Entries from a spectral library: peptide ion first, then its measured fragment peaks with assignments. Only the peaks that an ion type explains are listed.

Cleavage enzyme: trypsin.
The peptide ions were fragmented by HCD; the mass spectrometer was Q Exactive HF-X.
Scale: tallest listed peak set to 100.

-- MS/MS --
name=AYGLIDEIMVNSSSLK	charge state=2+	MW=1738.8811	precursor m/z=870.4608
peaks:
136.078   15 Y immonium
143.120   7 internal-GL-CO
147.114   5 y1
171.115   6 internal-GL
207.116   30 a2
221.095   3 internal-YG
229.121   3 internal-ID
235.111   25 b2
260.200   3 y2
284.200   7 internal-GLI
292.133   100 b3
334.181   9 internal-YGL
347.234   7 y3
358.168   6 internal-IDE
377.223   45 a4
399.229   4 internal-GLID
405.219   43 b4
434.268   8 y4
447.266   3 internal-YGLI
471.249   3 internal-LIDE
489.205   3 internal-DEIM
490.308   10 a5
518.304   8 b5
521.301   10 y5
618.317   2 y6-NH3
633.330   2 b6
635.344   26 y6
734.413   26 y7
744.366   3 b7-H2O
762.378   7 b7
865.455   47 y8
875.458   3 b8
978.540   25 y9
1089.576   2 y10-H2O
1107.588   19 y10
1204.610   3 y11-H2O
1205.594   4 y11-NH3
1222.614   64 y11
1317.687   2 y12-H2O
1335.699   40 y12
1448.779   2 y13
1449.787   2 y13 M+1
1505.802   8 y14
Probability: 99%

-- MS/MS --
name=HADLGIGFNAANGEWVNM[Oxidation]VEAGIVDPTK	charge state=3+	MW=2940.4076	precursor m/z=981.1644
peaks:
120.082   21 F immonium
147.115   22 y1
159.094   100 W immonium
209.106   14 b2
328.191   17 y3-NH3
345.218   73 y3
460.245   46 y4
494.241   17 b5
498.755   16 b10^2
499.257   18 b10^2 M+1
559.321   22 y5
607.330   45 b6
619.807   21 b13^2
664.348   14 b7
729.427   44 y7
777.364   20 b15^2
800.466   37 y8
811.421   21 b8
929.504   55 y9
996.503   27 b10
1067.544   28 b11
1367.654   39 b14
1368.658   39 b14 M+1
Probability: 90%

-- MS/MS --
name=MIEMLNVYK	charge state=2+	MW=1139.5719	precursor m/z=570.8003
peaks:
104.055   18 M immonium
129.104   5 y1-H2O
130.088   5 y1-NH3
136.078   5 Y immonium
147.115   8 y1
214.121   2 internal-NV
215.142   8 internal-IE-CO
217.140   100 a2
228.137   5 internal-LN
243.137   7 internal-IE
245.135   16 b2
261.094   2 internal-EM
310.180   11 y2
327.207   2 internal-LNV
356.166   2 b3-H2O
359.179   3 internal-MLN
374.179   8 b3
409.251   4 y3
458.249   2 internal-MLNV
488.224   5 internal-EMLN
523.295   8 y4
636.382   8 y5
767.422   13 y6
878.456   5 y7-H2O
879.446   2 y7-NH3
896.466   39 y7
1009.551   7 y8
Probability: 99%